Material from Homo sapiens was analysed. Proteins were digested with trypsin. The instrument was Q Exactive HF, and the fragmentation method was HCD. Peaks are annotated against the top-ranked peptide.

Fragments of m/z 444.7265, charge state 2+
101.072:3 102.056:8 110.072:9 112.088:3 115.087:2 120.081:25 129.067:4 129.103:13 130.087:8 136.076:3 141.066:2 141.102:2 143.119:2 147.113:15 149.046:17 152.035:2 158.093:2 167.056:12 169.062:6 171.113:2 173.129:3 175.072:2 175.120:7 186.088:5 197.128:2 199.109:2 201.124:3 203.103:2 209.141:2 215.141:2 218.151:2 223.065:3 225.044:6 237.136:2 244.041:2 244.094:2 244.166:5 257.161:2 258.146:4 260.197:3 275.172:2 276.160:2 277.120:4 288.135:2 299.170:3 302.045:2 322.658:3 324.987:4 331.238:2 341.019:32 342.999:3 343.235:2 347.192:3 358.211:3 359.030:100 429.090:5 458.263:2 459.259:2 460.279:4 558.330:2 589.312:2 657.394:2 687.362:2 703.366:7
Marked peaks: y1 at 147.113, y2 at 260.197, y3 at 331.238, y4 at 460.279, y6 at 703.366, b2 at 186.088, y1-H2O at 129.103, y1-NH3 at 130.087, b2-NH3 at 169.062, a2 at 158.093, imm Q at 101.072, imm E at 102.056
Rank 1: GQNEEALK (high)
Mass error: +4.0 ppm
From protein: Antiviral innate immune response effector IFIT1 (IFIT1, P09914)
Protein positions: 66-73